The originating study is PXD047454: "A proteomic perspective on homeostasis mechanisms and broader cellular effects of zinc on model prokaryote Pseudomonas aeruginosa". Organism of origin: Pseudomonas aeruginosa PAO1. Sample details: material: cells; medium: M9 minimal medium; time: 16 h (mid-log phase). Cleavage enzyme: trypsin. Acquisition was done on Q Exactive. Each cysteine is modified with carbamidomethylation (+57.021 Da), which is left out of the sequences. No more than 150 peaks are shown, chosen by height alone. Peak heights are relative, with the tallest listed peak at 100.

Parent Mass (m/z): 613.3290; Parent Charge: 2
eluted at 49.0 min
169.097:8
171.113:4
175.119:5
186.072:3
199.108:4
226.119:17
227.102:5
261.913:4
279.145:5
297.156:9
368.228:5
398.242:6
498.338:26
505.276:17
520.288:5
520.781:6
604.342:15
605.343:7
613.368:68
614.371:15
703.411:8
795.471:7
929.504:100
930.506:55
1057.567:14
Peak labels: 929.504 (y9); 930.506 (y9 isotope); 505.276 (y5); 226.119 (internal PQ); 604.342 (y6); 1057.567 (y10); 297.156 (b3); 169.097 (b2); 703.411 (y7); 605.343 (y6 isotope); 279.145 (b3-H2O); 175.119 (y1); 227.102 (internal PE); 171.113 (internal VA); 199.108 (internal PE-CO)
Plausible peptides:
- APQPEVVATASR (confidence 99%)
Formula: C52H88N16O18; Theoretical neutral mass: 1224.6463 Da; Matched intensity: 65%; Cleavages seen: 6 of 11; Observed mass: 1224.643 Da; Residues the ladder does not order: A1-P2, P4-E5, A8-S11